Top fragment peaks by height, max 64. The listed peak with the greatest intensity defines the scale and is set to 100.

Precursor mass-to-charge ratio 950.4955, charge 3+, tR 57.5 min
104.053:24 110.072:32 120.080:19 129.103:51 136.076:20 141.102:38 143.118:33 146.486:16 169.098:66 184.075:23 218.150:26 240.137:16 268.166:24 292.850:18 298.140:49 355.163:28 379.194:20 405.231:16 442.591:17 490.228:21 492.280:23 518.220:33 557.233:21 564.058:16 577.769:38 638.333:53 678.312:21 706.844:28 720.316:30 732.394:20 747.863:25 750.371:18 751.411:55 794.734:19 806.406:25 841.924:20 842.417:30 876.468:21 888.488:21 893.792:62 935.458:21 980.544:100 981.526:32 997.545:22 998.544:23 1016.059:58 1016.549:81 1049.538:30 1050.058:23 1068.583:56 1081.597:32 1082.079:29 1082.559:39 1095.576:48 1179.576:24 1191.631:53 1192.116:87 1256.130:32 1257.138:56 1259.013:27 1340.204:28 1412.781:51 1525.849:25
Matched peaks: [(218.150, "y2"), (638.333, "y6"), (751.411, "y7"), (997.545, "y9"), (1068.583, "y10"), (1412.781, "y14"), (1525.849, "y15"), (980.544, "y19^2+"), (1016.059, "y20^2+"), (1081.597, "y21^2+"), (1191.631, "y23^2+"), (1256.130, "y24^2+"), (1340.204, "y26^2+"), (893.792, "y26^3+"), (268.166, "b3"), (747.863, "b15^2+"), (841.924, "b17^2+"), (129.103, "y1-H2O"), (143.118, "a2"), (298.140, "int(PAE)"), (355.163, "int(PAEG)"), (104.053, "immonium M"), (110.072, "immonium H"), (120.080, "immonium F"), (136.076, "immonium Y"), (998.544, "y9 isotope")]
Rank 1: GLPAEGYMAPISHLGSTVAFVIGCLFAK
Est. probability: 99%
Elemental formula: C132H205N31O35S2; Calculated mass: 2848.4656 Da; Precursor mass error: -0.3 ppm; Cleavages seen: 16 of 27; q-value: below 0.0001; Species: Akkermansia muciniphila; Precursor neutral mass: 2848.465 Da; Order not shown by the fragments: G1-L2, G6-Y7, P10-H13, S16-T17, F20-V21, G23-F26, A27-K28

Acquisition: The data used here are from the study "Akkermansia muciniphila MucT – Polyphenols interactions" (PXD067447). Sample organism: Akkermansia muciniphila ATCC BAA-835. Digestion of the proteins employed trypsin. Instrument = Orbitrap Exploris 480; fragmentation = HCD.